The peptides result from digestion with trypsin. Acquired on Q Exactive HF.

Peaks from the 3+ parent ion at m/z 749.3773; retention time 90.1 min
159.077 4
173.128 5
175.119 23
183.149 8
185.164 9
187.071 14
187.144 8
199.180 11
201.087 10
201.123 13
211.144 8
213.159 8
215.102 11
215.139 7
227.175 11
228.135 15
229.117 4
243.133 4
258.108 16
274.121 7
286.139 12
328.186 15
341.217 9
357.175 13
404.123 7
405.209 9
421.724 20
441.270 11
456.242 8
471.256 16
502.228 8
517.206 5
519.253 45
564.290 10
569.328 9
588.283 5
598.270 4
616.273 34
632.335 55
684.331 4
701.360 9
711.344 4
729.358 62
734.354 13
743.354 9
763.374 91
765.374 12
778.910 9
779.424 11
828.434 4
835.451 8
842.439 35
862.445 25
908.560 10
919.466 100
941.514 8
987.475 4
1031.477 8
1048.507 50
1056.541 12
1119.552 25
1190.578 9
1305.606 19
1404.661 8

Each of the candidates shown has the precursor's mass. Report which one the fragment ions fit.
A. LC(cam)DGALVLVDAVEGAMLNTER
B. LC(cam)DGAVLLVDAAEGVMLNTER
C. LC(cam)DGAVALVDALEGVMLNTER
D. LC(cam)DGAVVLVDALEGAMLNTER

B
Totals of matched b and y ions: 15 for A, 18 for B, 11 for C and 9 for D.

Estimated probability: 99%
Fragment annotation:
175.119 y1
405.209 y3
519.253 y4
632.335 y5
763.374 y6
862.445 y7
919.466 y8
1048.507 y9
1119.552 y10
1190.578 y11
1305.606 y12
274.121 b2
517.206 b5
616.273 b6
729.358 b7
842.439 b8
941.514 b9
1056.541 b10
502.228 y4-NH3
1031.477 y9-NH3
598.270 b6-H2O
711.344 b7-H2O
588.283 a6
701.360 a7
159.077 int. DA-CO
185.164 int. VL-CO
187.071 int. DA
199.180 int. LL-CO
201.087 int. AE
213.159 int. VL
215.102 int. VD
227.175 int. LL
228.135 int. LN
258.108 int. DAA
286.139 int. VDA
328.186 int. LVD
341.217 int. GAVL
357.175 int. VDAA
404.123 int. C(cam)DGA
441.270 int. LLVD